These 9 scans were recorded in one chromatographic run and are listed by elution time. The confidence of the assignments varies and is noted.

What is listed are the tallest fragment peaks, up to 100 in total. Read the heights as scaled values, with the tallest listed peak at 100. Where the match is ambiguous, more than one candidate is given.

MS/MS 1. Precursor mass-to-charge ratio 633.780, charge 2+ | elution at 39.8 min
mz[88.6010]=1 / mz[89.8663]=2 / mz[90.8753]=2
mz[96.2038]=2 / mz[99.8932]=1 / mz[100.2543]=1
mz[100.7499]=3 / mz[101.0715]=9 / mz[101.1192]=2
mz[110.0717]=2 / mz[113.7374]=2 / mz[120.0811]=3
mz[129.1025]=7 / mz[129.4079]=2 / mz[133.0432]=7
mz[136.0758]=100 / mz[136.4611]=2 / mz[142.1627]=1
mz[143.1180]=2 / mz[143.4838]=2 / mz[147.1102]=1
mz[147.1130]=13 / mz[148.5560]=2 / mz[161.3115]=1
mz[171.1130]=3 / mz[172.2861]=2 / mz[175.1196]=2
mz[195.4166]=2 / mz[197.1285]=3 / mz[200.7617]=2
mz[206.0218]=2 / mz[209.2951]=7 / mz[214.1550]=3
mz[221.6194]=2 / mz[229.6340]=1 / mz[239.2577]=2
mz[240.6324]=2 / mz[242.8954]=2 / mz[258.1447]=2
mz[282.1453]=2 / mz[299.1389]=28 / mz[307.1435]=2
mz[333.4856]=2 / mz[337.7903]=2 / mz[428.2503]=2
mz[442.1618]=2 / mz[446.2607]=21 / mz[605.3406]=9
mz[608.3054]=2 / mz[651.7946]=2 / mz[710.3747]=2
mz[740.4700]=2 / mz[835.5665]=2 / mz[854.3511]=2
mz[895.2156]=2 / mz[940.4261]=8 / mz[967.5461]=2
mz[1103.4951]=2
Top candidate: unknown
Measured neutral mass: 1265.545 Da

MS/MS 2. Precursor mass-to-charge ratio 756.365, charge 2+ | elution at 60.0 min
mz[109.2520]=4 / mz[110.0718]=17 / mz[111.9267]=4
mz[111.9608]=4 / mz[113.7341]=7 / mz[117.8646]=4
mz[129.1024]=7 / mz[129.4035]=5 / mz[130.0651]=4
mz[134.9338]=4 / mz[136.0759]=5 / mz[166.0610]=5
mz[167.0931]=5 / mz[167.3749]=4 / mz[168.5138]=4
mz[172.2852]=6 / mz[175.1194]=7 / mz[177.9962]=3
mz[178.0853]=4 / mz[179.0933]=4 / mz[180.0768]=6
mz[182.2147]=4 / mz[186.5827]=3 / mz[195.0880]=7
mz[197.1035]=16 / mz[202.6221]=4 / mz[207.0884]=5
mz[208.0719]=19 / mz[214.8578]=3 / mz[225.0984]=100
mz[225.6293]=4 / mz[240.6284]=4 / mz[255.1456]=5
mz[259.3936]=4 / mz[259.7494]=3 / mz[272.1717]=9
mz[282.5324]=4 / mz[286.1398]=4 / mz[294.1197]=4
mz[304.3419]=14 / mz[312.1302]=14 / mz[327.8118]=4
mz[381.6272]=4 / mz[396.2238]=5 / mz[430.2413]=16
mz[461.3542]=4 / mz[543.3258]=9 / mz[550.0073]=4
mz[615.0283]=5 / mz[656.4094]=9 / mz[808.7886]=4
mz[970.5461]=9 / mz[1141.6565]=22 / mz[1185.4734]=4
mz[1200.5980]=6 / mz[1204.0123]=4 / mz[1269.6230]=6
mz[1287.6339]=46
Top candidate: unidentified
Measured neutral mass: 1510.715 Da

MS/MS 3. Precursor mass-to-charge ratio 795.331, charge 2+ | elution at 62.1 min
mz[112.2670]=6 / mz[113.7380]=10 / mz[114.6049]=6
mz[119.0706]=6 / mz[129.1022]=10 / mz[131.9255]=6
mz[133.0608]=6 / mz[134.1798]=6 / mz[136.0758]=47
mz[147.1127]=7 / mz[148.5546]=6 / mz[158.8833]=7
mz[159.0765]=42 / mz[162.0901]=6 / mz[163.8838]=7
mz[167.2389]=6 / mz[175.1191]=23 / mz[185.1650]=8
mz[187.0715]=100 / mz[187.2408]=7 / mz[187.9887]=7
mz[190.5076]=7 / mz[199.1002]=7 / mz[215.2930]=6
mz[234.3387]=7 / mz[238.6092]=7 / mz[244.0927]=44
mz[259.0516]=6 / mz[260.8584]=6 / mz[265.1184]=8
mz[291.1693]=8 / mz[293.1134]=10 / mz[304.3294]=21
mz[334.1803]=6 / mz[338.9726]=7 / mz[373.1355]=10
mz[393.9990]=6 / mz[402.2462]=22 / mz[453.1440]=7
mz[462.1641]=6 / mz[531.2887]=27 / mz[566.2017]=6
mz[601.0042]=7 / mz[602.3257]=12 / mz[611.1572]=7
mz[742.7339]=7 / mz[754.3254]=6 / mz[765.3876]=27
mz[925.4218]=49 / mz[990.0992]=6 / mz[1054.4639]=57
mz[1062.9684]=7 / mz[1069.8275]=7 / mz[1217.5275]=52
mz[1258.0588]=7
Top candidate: DAGEYEC(+57.02)YAENLR
Probability: 0.99
Theoretical neutral mass: 1588.6464 Da; Matched intensity: 66%; Measured neutral mass: 1588.647 Da
Peak labels: b2 = 187.0715; y8 = 1054.4639; y9 = 1217.5275; y7 = 925.4218; immonium Y = 136.0758; b3 = 244.0927; a2 = 159.0765; y6 = 765.3876; y4 = 531.2887; y1 = 175.1191; y3 = 402.2462; y5 = 602.3257; b4 = 373.1355; int. EY = 293.1134; int. EY-CO = 265.1184; int. YEC(+57.02) = 453.1440

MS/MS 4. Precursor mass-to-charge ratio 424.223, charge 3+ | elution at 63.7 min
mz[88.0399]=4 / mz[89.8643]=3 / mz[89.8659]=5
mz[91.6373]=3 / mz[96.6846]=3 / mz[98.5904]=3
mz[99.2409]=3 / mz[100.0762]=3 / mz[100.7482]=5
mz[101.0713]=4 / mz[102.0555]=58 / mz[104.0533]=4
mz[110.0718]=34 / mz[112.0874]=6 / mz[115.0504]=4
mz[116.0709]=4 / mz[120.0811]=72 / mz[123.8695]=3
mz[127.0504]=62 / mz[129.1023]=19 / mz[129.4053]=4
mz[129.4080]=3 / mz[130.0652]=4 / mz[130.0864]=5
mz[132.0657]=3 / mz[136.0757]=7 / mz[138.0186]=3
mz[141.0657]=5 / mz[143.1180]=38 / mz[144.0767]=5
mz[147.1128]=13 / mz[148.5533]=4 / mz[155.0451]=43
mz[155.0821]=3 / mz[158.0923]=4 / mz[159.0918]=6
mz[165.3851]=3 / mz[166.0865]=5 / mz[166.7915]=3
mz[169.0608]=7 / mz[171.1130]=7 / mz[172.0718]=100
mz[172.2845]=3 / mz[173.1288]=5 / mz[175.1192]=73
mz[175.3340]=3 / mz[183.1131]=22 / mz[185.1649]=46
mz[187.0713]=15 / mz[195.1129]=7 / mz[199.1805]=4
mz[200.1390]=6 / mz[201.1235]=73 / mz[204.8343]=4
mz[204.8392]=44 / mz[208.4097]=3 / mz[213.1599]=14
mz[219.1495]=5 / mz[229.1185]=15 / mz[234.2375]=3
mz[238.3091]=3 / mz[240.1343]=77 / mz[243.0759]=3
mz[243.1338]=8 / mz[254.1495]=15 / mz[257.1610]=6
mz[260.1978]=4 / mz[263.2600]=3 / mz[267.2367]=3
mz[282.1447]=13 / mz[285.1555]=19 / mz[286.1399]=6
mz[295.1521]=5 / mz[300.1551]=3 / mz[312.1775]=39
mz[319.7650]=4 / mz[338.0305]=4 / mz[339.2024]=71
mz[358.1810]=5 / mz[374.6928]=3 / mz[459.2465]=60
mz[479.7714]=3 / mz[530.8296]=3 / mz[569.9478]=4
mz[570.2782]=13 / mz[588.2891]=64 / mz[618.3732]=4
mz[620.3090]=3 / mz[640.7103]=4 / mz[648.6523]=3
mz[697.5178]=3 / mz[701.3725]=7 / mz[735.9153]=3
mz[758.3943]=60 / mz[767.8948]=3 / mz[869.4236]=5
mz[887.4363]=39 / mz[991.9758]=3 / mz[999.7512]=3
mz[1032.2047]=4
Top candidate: GNLVEGLEFHR
Probability: 0.99
Theoretical neutral mass: 1269.6466 Da; Matched intensity: 63%; Measured neutral mass: 1269.647 Da
Peak labels: b2 = 172.0718; y1 = 175.1192; int. VE-CO = 201.1235; immonium F = 120.0811; y4 = 588.2891; y6 = 758.3943; y3 = 459.2465; immonium E = 102.0555; int. LV-CO = 185.1649; b2-NH3 = 155.0451; y2 = 312.1775; y7 = 887.4363; int. GL-CO = 143.1180; immonium H = 110.0718; b3 = 285.1555; int. VE = 229.1185; int. EG = 187.0713; int. LV = 213.1599; y4-H2O = 570.2782; int. EGL-H2O = 282.1447; int. LE = 243.1338; int. EG-H2O = 169.0608; int. GL = 171.1130; y5 = 701.3725; int. VEG = 286.1399; immonium R-NH3 = 112.0874; a3 = 257.1610; y7-H2O = 869.4236; y2-NH3 = 295.1521; a2 = 144.0767; y1-NH3 = 158.0923; int. EGL = 300.1551

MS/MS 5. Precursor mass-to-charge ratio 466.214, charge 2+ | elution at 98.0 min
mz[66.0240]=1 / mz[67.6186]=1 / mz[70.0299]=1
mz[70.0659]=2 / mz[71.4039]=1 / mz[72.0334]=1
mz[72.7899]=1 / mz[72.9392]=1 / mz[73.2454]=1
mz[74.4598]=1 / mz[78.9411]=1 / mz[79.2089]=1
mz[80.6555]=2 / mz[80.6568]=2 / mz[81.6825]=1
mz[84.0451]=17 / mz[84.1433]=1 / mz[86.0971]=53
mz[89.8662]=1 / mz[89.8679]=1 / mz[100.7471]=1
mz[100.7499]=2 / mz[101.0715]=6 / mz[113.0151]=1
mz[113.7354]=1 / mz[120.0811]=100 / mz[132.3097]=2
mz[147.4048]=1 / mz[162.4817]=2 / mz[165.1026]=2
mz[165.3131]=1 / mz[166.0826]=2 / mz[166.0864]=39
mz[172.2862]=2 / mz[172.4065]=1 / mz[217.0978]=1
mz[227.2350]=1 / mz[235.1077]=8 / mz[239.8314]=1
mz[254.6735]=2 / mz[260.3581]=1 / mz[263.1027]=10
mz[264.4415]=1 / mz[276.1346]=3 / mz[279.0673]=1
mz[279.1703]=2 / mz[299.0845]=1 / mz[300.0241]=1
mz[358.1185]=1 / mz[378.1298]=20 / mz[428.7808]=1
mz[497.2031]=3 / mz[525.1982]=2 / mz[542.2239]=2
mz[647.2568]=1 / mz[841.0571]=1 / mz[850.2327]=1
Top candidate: unidentified
Measured neutral mass: 930.413 Da

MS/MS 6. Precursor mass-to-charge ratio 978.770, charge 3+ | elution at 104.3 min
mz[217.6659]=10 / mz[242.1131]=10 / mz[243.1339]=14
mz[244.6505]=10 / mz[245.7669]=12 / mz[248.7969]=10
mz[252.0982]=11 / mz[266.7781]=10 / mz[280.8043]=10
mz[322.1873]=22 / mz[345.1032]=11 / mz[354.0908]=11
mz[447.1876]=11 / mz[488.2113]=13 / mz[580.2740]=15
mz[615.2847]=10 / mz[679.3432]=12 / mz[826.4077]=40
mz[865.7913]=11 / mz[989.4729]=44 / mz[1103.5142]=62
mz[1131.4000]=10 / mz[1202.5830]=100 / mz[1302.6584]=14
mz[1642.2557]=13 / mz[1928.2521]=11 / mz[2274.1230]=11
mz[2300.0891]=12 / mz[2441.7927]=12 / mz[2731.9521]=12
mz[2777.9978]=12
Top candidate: unassigned
Measured neutral mass: 2933.288 Da

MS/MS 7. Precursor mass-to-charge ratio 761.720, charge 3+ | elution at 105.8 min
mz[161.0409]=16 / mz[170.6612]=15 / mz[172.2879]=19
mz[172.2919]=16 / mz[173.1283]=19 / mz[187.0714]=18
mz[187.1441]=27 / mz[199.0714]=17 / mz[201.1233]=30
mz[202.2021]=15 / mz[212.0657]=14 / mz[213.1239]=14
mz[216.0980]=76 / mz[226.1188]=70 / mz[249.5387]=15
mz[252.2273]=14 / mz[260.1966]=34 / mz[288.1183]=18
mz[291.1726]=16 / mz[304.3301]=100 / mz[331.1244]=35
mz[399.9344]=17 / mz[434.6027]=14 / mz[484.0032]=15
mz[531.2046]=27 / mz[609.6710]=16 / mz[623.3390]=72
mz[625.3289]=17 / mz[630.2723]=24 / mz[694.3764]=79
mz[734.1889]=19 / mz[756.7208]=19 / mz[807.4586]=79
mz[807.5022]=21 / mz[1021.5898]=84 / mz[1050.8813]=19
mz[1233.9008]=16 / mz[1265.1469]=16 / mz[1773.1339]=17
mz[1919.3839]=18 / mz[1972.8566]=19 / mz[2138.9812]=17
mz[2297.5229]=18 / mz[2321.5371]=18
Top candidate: unassigned
Measured neutral mass: 2282.138 Da

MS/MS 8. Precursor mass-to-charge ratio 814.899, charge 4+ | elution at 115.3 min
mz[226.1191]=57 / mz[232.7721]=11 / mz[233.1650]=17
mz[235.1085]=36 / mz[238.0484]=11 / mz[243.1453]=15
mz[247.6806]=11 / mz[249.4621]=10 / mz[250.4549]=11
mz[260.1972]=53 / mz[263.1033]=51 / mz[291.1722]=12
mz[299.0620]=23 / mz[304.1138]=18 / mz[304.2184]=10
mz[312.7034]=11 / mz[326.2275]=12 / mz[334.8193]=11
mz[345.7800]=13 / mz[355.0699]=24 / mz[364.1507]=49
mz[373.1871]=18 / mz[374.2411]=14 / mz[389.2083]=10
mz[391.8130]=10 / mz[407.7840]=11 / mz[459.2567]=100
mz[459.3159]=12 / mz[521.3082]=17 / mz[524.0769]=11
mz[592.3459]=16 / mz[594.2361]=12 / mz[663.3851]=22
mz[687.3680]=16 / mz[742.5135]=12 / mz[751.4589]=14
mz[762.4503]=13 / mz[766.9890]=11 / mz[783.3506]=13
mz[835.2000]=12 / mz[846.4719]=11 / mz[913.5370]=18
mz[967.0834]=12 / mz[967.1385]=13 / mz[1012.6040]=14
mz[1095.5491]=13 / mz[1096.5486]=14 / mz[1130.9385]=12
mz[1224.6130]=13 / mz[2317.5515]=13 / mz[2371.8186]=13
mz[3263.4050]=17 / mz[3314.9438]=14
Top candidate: ISTDFLEEEITKFEDHVQSMDVAAFNKI
Probability: 0.90
Theoretical neutral mass: 3255.5646 Da; Matched intensity: 16%; Measured neutral mass: 3255.567 Da
Peak labels: y2 = 260.1972; y6 = 663.3851; y4 = 521.3082; y5 = 592.3459; y3 = 374.2411; y10 M+1 = 1096.5486; y7 = 762.4503; y10 = 1095.5491

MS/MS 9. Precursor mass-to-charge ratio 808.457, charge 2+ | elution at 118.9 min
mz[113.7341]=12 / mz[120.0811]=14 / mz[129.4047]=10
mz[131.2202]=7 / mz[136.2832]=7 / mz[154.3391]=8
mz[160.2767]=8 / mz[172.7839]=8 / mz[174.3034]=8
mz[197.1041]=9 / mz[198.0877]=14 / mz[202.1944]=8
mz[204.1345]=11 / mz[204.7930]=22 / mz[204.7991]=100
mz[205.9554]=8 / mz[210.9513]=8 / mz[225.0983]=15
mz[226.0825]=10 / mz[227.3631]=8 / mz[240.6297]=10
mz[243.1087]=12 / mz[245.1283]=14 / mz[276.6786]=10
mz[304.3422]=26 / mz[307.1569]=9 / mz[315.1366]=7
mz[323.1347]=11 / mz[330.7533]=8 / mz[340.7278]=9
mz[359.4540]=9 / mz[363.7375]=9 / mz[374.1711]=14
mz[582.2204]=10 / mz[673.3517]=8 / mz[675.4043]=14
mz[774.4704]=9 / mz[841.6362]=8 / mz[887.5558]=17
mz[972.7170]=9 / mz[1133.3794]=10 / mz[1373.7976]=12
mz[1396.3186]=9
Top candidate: QNPFELIVALSSLGK
Probability: 0.90
Theoretical neutral mass: 1614.8981 Da; Matched intensity: 25%; Measured neutral mass: 1614.899 Da
Peak labels: y9 = 887.5558; b2-H2O = 225.0983; y7 = 675.4043; immonium F = 120.0811; int. PFE = 374.1711; b2 = 243.1087; y13 = 1373.7976; y2 = 204.1345; b3-NH3 = 323.1347; b2-NH3 = 226.0825; y8 = 774.4704

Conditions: The protein sample was treated with trypsin for digestion. Spectrometer: Q Exactive.